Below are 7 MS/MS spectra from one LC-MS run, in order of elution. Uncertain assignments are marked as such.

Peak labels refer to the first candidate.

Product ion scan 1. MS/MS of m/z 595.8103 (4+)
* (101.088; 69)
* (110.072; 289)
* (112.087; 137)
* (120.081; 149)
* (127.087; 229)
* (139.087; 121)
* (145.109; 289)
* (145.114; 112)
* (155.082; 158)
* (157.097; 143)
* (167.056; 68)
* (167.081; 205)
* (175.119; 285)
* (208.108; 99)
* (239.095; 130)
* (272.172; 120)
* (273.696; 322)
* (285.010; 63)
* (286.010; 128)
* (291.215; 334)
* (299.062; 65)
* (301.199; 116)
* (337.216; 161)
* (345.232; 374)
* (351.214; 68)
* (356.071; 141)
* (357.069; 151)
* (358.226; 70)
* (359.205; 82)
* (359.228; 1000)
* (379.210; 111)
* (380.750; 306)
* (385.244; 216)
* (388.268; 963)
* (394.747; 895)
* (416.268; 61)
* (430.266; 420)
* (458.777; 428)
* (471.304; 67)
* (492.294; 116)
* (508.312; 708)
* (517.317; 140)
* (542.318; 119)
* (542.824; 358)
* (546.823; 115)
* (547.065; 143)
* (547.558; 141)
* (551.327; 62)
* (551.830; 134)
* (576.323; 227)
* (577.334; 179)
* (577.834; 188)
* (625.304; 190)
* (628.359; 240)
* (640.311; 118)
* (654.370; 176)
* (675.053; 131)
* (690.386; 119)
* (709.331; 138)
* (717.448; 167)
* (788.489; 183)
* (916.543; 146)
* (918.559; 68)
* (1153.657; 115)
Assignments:
- b4(2+), 359.228
- y2, 388.268
- b5(2+), 394.747
- y8-H3PO4(2+), 508.312
- b7(2+), 458.777
- b6(2+), 430.266
- y1, 291.215
- whole tag, 145.109
- int(GP-CO), 127.087
- b5, 788.489
- b4, 717.448
- int(GP), 155.082
- b7, 916.543
- Imm-R-NH3, 112.087
- y9-H3PO4(2+), 551.830
- int(PPR), 351.214
- y7-H3PO4, 918.559
- y3-H3PO4, 471.304
Ranked matches:
#1 [iTRAQ4plex]-AK[iTRAQ4plex]TQAAGPS[Phospho]SPPRPPT[Phospho]PK[iTRAQ4plex] (40%)
#2 [iTRAQ4plex]-AK[iTRAQ4plex]TQAAGPSS[Phospho]PPRPPT[Phospho]PK[iTRAQ4plex] (35%)
#3 [iTRAQ4plex]-AK[iTRAQ4plex]TQAAGPS[Phospho]S[Phospho]PPRPPTPK[iTRAQ4plex] (25%)
Protein match: DNA repair protein XRCC1 (Xrcc1, Q60596)
Measured neutral mass: 2379.212 Da

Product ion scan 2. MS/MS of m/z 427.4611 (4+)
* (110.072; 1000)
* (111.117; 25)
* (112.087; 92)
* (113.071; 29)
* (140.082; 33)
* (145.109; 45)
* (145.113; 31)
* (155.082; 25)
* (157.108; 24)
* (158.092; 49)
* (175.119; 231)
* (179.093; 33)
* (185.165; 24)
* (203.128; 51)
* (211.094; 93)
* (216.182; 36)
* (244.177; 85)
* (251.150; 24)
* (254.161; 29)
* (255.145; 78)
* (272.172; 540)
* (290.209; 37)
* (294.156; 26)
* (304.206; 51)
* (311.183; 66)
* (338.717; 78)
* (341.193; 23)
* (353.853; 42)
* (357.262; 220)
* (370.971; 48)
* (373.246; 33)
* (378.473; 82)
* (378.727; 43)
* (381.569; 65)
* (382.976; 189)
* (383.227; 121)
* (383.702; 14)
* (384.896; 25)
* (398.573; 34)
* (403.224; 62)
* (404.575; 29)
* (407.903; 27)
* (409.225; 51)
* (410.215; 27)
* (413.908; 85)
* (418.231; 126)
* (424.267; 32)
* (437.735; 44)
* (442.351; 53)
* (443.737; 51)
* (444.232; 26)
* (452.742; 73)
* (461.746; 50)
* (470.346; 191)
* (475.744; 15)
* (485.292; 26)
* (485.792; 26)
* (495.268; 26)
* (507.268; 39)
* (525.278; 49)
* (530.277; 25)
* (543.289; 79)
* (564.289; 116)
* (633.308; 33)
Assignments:
- Imm-H, 110.072
- y2, 272.172
- y1, 175.119
- b2, 357.262
- b3, 470.346
- y8-H3PO4(2+), 418.231
- Imm-R-NH3, 112.087
- b1, 244.177
- b5-H3PO4(2+), 338.717
- y2-NH3, 255.145
- int(PGR), 311.183
- a3, 442.351
- b4(2+), 304.206
- y5-H3PO4, 525.278
- y1-NH3, 158.092
- whole tag, 145.109
- a1, 216.182
- y2-H2O, 254.161
- int(PGRPS), 495.268
- int(PG), 155.082
- int(LH), 251.150
- y1-H2O, 157.108
- y3-H3PO4, 341.193
Ranked matches:
#1 [iTRAQ4plex]-VLLHS[Phospho]PGRPSS[Phospho]PR (98%)
Modified residues: an iTRAQ 4-plex tag on the N-terminus, phosphorylation on S5 and phosphorylation on S11
Calculated monoisotopic mass: 1705.8188 Da
Mass error: -2.1 ppm
Matched intensity: 61%
Protein match: PDZ and LIM domain protein 2 (Pdlim2, Q8R1G6)
Measured neutral mass: 1705.815 Da

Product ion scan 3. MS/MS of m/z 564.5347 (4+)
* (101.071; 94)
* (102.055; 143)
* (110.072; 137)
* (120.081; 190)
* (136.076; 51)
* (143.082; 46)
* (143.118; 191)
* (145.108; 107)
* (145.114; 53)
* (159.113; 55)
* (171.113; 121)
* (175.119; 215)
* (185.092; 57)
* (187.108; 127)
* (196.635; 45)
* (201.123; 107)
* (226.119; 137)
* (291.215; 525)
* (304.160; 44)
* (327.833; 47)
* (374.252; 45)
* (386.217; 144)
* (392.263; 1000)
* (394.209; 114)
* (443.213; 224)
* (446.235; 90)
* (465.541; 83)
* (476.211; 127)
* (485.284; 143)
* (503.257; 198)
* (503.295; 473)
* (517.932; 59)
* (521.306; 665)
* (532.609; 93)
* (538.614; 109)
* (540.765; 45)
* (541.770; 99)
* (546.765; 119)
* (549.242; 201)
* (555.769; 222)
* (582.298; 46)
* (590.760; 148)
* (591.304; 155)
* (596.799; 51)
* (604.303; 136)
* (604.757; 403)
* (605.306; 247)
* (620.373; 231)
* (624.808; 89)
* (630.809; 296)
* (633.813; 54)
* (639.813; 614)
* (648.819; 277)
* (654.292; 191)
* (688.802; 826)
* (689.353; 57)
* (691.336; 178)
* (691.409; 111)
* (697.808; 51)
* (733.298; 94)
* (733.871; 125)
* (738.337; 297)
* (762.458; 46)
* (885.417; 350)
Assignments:
- y2, 392.263
- b11-H2O(2+), 688.802
- y3, 521.306
- y1, 291.215
- y3-H2O, 503.295
- b9(2+), 604.757
- b7-H3PO4, 885.417
- b12-H2O(2+), 738.337
- b11-H3PO4(2+), 648.819
- b10-H3PO4(2+), 605.306
- y4, 620.373
- b7-H3PO4(2+), 443.213
- b9-H3PO4(2+), 555.769
- int(VA-CO), 143.118
- b10(2+), 654.292
- Imm-E, 102.055
- int(PQ), 226.119
- b3, 476.211
- int(VS), 187.108
- b13-H3PO4(2+), 733.871
- int(VA), 171.113
- y5, 691.409
- whole tag, 145.108
- Imm-Q, 101.071
- int(PS), 185.092
- int(VS-CO), 159.113
- b11(2+), 697.808
- int(AA), 143.082
- y2(2+), 196.635
- y2-H2O, 374.252
Ranked matches:
#1 [iTRAQ4plex]-SEDRPSS[Phospho]PQVSVAAVETK[iTRAQ4plex] (75%)
#2 [iTRAQ4plex]-SEDRPS[Phospho]SPQVSVAAVETK[iTRAQ4plex] (20%)
Measured neutral mass: 2254.110 Da

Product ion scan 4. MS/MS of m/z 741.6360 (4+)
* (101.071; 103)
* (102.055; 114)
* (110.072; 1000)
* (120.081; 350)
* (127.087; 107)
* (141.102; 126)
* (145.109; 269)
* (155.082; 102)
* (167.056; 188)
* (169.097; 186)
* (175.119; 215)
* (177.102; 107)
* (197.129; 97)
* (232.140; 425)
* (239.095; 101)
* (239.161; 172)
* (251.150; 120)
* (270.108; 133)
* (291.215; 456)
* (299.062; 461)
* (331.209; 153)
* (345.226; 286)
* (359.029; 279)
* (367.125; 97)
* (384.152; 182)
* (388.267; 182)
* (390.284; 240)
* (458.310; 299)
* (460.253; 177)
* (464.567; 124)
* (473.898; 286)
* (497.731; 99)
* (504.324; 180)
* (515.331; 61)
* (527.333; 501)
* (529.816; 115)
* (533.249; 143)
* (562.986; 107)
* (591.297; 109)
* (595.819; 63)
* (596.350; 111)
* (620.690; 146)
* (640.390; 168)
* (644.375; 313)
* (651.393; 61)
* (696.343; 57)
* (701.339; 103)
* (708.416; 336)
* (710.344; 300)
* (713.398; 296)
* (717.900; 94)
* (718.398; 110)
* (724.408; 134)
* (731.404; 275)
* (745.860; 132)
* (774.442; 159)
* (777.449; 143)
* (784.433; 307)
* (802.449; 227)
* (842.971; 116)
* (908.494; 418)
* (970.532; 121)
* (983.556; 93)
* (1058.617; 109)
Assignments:
- Imm-H, 110.072
- y5, 527.333
- b1, 232.140
- y9-H3PO4, 908.494
- b5, 644.375
- b7-H2O, 784.433
- b3, 458.310
- b6-H2O, 713.398
- b2, 345.226
- b6, 731.404
- whole tag, 145.109
- b7, 802.449
- y1, 175.119
- int(AP), 169.097
- y3, 331.209
- b13(2+), 724.408
- int(AP-CO), 141.102
- b9, 970.532
- int(LH), 251.150
- Imm-E, 102.055
- y6-H3PO4, 596.350
- Imm-Q, 101.071
- int(PV), 197.129
- b4, 515.331
Ranked matches:
#1 [iTRAQ4plex]-SLLGESAPALHLNK[iTRAQ4plex]GT[Phospho]PSQS[Phospho]PVVGR (85%)
#2 anything else (15%)
Modified residues: an iTRAQ 4-plex tag on the N-terminus, an iTRAQ 4-plex tag on K14, phosphorylation on T16 and phosphorylation on S20
Calculated monoisotopic mass: 2962.4922 Da
Mass error: +7.6 ppm
Matched intensity: 48%
Protein match: Arf-GAP domain and FG repeat-containing protein 1 (Agfg1, Q8K2K6)
Measured neutral mass: 2962.515 Da

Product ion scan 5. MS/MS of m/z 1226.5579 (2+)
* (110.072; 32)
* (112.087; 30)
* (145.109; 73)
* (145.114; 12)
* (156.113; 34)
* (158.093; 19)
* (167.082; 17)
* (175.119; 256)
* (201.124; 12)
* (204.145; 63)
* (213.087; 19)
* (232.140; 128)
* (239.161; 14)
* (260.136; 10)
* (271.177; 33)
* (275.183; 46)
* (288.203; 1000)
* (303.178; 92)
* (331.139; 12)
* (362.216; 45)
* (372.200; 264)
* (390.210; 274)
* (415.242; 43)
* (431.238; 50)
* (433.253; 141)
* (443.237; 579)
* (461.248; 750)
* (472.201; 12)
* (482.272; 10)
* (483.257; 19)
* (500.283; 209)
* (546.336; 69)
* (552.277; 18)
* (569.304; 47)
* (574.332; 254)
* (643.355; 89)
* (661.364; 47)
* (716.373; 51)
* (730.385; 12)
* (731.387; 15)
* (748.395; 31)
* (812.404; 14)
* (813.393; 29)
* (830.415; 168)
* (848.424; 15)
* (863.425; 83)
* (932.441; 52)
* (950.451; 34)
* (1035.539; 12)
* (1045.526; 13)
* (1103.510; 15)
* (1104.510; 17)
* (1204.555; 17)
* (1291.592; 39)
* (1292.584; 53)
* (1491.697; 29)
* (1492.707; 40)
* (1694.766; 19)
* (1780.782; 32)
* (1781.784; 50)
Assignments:
- y2, 288.203
- b4, 461.248
- b4-H2O, 443.237
- b3, 390.210
- b3-H2O, 372.200
- y1, 175.119
- b5, 574.332
- y4, 500.283
- y7-H3PO4, 830.415
- a4, 433.253
- b1, 232.140
- b2, 303.178
- b6-H2O, 643.355
- b8, 863.425
- whole tag, 145.109
- a5, 546.336
- a1, 204.145
- b9-H2O, 932.441
- y6-H3PO4, 716.373
- y5-H3PO4, 569.304
- b6, 661.364
- a2, 275.183
- a3, 362.216
- y14-H3PO4+i, 1492.707
- y12-H3PO4, 1291.592
- b9, 950.451
- y2-NH3, 271.177
- b7, 748.395
- Imm-R-NH3, 112.087
- y14-H3PO4, 1491.697
- y4-NH3, 483.257
- y1-NH3, 158.093
- int(PD), 213.087
- y11-H3PO4, 1204.555
- y10-H3PO4+i, 1104.510
- y10-H3PO4, 1103.510
- b10-H2O, 1045.526
- int(IS), 201.124
- b7-H2O, 730.385
- y4-H2O, 482.272
Ranked matches:
#1 [iTRAQ4plex]-SASAISSDSISTSADNFS[Phospho]PDLR (99%)
Modified residues: an iTRAQ 4-plex tag on the N-terminus and phosphorylation on S18
Calculated monoisotopic mass: 2451.0924 Da
Mass error: +3.6 ppm
Matched intensity: 91%
Protein match: Phosphatidylinositol-3,5-bisphosphate 3-phosphatase MTMR2 (Mtmr2, Q9Z2D1)
Measured neutral mass: 2451.101 Da

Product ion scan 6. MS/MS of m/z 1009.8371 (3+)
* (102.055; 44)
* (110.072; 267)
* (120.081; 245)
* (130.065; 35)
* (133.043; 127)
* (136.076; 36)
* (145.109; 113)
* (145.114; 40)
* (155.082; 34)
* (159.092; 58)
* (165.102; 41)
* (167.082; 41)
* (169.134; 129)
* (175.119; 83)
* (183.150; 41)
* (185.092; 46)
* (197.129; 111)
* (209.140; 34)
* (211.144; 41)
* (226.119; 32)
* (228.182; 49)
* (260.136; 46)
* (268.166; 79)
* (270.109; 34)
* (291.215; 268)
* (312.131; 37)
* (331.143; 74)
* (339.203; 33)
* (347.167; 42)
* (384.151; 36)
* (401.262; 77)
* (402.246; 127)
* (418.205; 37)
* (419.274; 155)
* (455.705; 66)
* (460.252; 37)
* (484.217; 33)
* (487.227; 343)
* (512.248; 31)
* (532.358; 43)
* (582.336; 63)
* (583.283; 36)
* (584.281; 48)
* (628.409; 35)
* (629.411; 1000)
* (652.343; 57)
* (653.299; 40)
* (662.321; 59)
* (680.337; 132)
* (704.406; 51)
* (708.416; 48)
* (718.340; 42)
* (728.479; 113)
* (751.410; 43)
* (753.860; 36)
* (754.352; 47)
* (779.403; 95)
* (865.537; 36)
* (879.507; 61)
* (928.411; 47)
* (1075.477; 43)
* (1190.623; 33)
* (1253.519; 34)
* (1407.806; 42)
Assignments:
- y4, 629.411
- b4-H3PO4, 487.227
- y1, 291.215
- Imm-H, 110.072
- Imm-F, 120.081
- y2, 419.274
- int(VP-CO), 169.134
- y2-NH3, 402.246
- Imm-C(cam), 133.043
- whole tag, 145.109
- y5, 728.479
- int(VP), 197.129
- int(PVA), 268.166
- y2-H2O, 401.262
- int(C[Carbamidomethyl]LG), 331.143
- y12(2+), 704.406
- b5-H3PO4, 584.281
- int(PS), 185.092
- b1, 260.136
- y3, 532.358
- y12, 1407.806
- b2, 347.167
- int(PS-H2O), 167.082
- int(PI-CO), 183.150
- int(PI), 211.144
- int(SSH), 312.131
- b3, 418.205
- y6, 865.537
- b11-H3PO4, 1253.519
- int(PIQ), 339.203
Ranked matches:
#1 [iTRAQ4plex]-DSAS[Phospho]PSTSSFC[Carbamidomethyl]LGVPVATSSHVPIQK[iTRAQ4plex] (80%)
#2 anything else (20%)
Measured neutral mass: 3026.489 Da

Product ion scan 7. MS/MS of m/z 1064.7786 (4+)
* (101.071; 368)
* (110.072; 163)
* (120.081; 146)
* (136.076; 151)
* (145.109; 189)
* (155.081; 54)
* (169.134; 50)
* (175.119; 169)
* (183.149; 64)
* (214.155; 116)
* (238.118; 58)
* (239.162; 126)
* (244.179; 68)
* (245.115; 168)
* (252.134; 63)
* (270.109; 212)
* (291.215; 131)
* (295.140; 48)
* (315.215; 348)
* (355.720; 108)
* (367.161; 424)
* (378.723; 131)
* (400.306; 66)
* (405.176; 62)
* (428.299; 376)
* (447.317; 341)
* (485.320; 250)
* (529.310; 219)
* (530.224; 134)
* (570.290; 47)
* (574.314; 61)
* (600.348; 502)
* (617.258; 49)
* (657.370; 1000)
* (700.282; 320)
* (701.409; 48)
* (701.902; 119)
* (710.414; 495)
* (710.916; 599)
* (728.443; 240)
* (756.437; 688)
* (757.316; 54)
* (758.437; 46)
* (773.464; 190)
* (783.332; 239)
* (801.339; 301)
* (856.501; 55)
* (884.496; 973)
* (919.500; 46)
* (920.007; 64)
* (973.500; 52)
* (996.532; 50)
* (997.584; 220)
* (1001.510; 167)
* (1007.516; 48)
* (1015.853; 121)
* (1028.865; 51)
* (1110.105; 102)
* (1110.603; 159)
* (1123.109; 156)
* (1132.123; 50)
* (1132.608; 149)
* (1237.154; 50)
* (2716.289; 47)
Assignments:
- b6, 657.370
- b8, 884.496
- b7, 756.437
- y11(2+)+i, 710.916
- b5, 600.348
- y11(2+), 710.414
- int(PPGD), 367.161
- b3, 428.299
- Imm-Q, 101.071
- b2, 315.215
- y2, 447.317
- b4, 485.320
- a7, 728.443
- b9, 997.584
- int(PGD), 270.109
- whole tag, 145.109
- Imm-Y, 136.076
- Imm-F, 120.081
- int(PPGDY), 530.224
- y1, 291.215
- y11-NH3(2+), 701.902
- b1, 244.179
- a3, 400.306
- y15-H3PO4(2+)+i, 920.007
- int(PPG), 252.134
- a8, 856.501
- int(PG), 155.081
- y20-H3PO4(2+), 1132.123
- int(PPGDYS), 617.258
- y11-H2O(2+), 701.409
- y15-H3PO4(2+), 919.500
Ranked matches:
#1 [iTRAQ4plex]-VALGDGVQLPPGDYSTT[Phospho]PGGTLFSTT[Phospho]PGGTRIIYDRK[iTRAQ4plex] (25%)
#2 [iTRAQ4plex]-VALGDGVQLPPGDYSTT[Phospho]PGGTLFS[Phospho]TTPGGTRIIYDRK[iTRAQ4plex] (15%)
#3 [iTRAQ4plex]-VALGDGVQLPPGDYS[Phospho]TTPGGTLFSTT[Phospho]PGGTRIIYDRK[iTRAQ4plex] (10%)
#4 [iTRAQ4plex]-VALGDGVQLPPGDY[Phospho]STTPGGTLFSTT[Phospho]PGGTRIIYDRK[iTRAQ4plex] (5%)
#5 anything else (45%)
Measured neutral mass: 4255.085 Da

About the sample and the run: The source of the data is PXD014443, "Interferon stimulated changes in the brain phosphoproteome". The sample under study is from Mus musculus. Conditions of this sample: material: primary astrocytes; extract: singly phosphorylated peptides; fraction: 2. Digest: trypsin. Acquisition instrument: Q Exactive.